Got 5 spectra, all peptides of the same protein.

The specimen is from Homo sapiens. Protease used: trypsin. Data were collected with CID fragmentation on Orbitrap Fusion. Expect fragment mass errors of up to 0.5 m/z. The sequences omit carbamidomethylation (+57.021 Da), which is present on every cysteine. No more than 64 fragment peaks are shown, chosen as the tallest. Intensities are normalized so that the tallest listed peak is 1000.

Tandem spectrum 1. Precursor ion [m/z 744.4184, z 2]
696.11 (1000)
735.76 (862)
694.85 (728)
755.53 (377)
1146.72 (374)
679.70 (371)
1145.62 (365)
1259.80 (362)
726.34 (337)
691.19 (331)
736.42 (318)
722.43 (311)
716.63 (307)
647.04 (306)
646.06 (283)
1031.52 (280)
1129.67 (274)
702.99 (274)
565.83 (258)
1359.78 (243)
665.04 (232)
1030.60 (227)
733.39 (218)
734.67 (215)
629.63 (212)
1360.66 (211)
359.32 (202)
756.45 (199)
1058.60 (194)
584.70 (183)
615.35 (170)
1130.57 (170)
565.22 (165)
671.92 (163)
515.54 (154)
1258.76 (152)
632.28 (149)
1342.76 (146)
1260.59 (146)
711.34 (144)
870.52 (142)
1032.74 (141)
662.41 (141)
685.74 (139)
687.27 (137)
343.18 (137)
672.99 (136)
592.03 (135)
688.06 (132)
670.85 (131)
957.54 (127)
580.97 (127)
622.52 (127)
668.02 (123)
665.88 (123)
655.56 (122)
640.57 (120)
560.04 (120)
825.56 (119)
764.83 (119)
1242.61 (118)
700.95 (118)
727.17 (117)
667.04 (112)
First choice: KTISTSDPAEVLVK, 0.99
Fragment matches: 359.32: y3 | 755.53: y7 | 870.52: y8 | 957.54: y9 | 1058.60: y10 | 1145.62: y11 | 1258.76: y12 | 1359.78: y13 | 343.18: b3 | 733.39: b7 | 1030.60: b10 | 1129.67: b11 | 1242.61: b12 | 1342.76: y13-17 | 735.76: precursor-18^2+ | 756.45: y7 iso1 | 1130.57: b11 iso1 | 1360.66: y13 iso1

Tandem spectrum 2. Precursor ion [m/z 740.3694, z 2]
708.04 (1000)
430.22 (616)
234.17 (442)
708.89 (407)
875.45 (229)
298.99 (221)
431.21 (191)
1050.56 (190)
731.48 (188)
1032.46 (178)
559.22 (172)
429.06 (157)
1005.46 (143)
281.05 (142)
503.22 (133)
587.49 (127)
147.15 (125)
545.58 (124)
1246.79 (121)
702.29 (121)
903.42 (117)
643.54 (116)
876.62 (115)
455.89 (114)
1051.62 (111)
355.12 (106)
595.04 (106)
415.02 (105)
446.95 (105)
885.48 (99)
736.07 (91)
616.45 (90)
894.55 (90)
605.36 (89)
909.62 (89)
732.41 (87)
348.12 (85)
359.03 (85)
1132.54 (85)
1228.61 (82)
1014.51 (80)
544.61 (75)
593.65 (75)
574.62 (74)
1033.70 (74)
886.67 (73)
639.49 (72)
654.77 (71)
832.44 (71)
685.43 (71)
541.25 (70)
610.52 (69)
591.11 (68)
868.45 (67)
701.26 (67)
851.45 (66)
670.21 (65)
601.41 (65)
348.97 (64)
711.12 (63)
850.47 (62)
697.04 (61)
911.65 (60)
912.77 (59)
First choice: SIFSGIGSTAEPVSQ, 0.99
Fragment matches: 147.15: y1 | 234.17: y2 | 430.22: y4 | 559.22: y5 | 875.45: y9 | 1132.54: y12 | 348.12: b3 | 605.36: b6 | 850.47: b9 | 1050.56: b11 | 1246.79: b13 | 541.25: y5-18 | 587.49: b6-18 | 832.44: b9-18 | 903.42: b10-18 | 1032.46: b11-18 | 1228.61: b13-18 | 431.21: y4 iso1 | 876.62: y9 iso1 | 1051.62: b11 iso1

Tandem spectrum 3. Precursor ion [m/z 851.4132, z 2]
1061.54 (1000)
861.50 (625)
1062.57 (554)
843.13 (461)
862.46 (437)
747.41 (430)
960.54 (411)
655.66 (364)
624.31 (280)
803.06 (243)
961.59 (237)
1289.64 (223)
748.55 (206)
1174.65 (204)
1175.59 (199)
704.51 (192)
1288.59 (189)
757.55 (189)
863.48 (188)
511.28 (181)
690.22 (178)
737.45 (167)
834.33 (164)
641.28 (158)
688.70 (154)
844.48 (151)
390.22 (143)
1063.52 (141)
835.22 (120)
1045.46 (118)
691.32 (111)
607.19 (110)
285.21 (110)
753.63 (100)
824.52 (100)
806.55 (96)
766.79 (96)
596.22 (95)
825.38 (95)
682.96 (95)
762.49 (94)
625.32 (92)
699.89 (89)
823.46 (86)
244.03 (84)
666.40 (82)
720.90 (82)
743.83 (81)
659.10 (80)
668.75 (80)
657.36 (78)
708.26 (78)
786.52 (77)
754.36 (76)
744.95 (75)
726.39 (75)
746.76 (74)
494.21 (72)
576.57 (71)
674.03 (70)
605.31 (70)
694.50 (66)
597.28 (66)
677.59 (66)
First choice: GLNENLTVNGGGWNEK, 0.99
Fragment matches: 390.22: y3 | 576.57: y4 | 690.22: y6 | 747.41: y7 | 861.50: y8 | 960.54: y9 | 1061.54: y10 | 1174.65: y11 | 1288.59: y12 | 285.21: b3 | 641.28: b6 | 844.48: y8-17 | 511.28: b5-17 | 624.31: b6-17 | 823.46: b8-18 | 824.52: b8-17 | 625.32: b6-17 iso1 | 748.55: y7 iso1 | 862.46: y8 iso1 | 961.59: y9 iso1 | 1062.57: y10 iso1

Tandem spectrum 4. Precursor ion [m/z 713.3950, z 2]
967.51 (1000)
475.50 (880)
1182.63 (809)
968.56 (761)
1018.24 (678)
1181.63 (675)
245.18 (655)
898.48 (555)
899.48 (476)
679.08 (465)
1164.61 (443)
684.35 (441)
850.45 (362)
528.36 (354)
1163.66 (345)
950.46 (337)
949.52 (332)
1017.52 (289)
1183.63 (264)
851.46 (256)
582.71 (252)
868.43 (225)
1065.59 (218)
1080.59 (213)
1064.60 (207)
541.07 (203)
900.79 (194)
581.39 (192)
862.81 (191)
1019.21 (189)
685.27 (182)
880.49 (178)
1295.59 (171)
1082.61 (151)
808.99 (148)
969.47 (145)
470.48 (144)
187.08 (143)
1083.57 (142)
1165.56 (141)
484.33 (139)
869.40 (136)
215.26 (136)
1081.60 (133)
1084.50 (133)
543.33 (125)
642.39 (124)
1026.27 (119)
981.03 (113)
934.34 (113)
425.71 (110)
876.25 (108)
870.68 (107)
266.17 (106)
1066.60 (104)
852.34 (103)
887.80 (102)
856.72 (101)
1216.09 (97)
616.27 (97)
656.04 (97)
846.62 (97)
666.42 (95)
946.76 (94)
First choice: TLPPATSTEPSVIL, 0.99
Fragment matches: 245.18: y2 | 528.36: y5 | 1017.52: y10 | 215.26: b2 | 581.39: b6 | 898.48: b9 | 1082.61: b11 | 1181.63: b12 | 880.49: b9-18 | 1064.60: b11-18 | 1163.66: b12-18 | 187.08: a2

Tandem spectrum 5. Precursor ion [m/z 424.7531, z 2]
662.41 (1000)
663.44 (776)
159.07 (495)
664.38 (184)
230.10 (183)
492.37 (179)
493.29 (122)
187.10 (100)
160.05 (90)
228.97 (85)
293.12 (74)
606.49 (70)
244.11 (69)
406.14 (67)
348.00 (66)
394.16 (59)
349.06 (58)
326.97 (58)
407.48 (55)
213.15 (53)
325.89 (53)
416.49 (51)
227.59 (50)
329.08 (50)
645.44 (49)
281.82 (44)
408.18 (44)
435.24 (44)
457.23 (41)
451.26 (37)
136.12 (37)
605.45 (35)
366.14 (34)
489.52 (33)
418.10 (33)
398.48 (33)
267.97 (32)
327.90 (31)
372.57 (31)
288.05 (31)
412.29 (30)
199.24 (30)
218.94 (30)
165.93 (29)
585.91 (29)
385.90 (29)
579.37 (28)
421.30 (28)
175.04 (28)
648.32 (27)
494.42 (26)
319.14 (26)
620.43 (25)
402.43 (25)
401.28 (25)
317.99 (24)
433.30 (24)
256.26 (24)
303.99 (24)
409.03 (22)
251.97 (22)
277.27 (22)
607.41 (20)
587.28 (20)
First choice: SVGLGFLR, 0.99
Fragment matches: 175.04: y1 | 435.24: y3 | 492.37: y4 | 605.45: y5 | 662.41: y6 | 187.10: b2 | 244.11: b3 | 159.07: a2

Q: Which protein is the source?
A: Protein LYRIC (MTDH, Q86UE4).

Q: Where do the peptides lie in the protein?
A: SVGLGFLR (26-33), GLNENLTVNGGGWNEK (274-289), SIFSGIGSTAEPVSQ (344-358), KTISTSDPAEVLVK (491-504), TLPPATSTEPSVIL (511-524).

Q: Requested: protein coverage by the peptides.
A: 67 out of 582 residues (12%).